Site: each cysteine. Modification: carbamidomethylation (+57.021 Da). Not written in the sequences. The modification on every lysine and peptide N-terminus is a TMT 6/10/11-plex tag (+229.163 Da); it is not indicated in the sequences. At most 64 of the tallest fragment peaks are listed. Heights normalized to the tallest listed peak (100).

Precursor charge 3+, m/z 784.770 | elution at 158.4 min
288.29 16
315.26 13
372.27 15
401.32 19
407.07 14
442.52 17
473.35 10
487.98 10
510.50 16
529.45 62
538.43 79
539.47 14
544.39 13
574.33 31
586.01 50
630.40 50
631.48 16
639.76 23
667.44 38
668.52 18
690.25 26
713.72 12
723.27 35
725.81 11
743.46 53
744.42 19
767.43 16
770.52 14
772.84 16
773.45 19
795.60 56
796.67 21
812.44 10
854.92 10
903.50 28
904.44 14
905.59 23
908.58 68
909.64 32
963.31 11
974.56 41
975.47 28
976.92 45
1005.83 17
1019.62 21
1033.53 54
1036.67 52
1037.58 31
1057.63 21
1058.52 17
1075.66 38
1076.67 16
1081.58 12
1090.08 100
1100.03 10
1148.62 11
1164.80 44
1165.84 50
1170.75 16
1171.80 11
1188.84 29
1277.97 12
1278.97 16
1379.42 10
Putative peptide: LASELCATLQQLQEHLIR [confident]
Molecular formula: C99[13C]4H175N28[15N]O31S
Explained intensity: 75%
Species: Paratrimastix pyriformis
Order taken from the database: A2-E4
Assignments: 288.29 y2, 315.26 a1, 401.32 y3, 473.35 a3, 487.98 b7^2, 538.43 y4, 539.47 y4 13C, 586.01 b9-18^2, 630.40 b4, 631.48 b4 13C, 639.76 y10^2, 667.44 y5, 668.52 y5 13C, 690.25 y11^2, 723.27 b11^2, 725.81 y12^2, 743.46 b5, 744.42 b5 13C, 770.52 b12-18^2, 795.60 y6, 796.67 y6 13C, 903.50 b6, 904.44 b6 13C, 908.58 y7, 909.64 y7 13C, 974.56 b7, 975.47 b7 13C, 976.92 b15^2, 1005.83 y17^2, 1019.62 y8-17, 1033.53 b16^2, 1036.67 y8, 1037.58 y8 13C, 1057.63 b8-18, 1058.52 b8-18 13C, 1075.66 b8, 1076.67 b8 13C, 1090.08 b17^2, 1164.80 y9, 1188.84 b9

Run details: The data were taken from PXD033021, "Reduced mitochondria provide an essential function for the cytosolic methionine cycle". The analysed material came from Paratrimastix pyriformis. Recorded for this sample: material: cells; tmt channels: differential centrifugation subcellular fractions (LOPIT). Digestion of the proteins employed trypsin. Instrument: Orbitrap Fusion, CID. Fragments were measured at unit resolution, so match them within 0.5 m/z.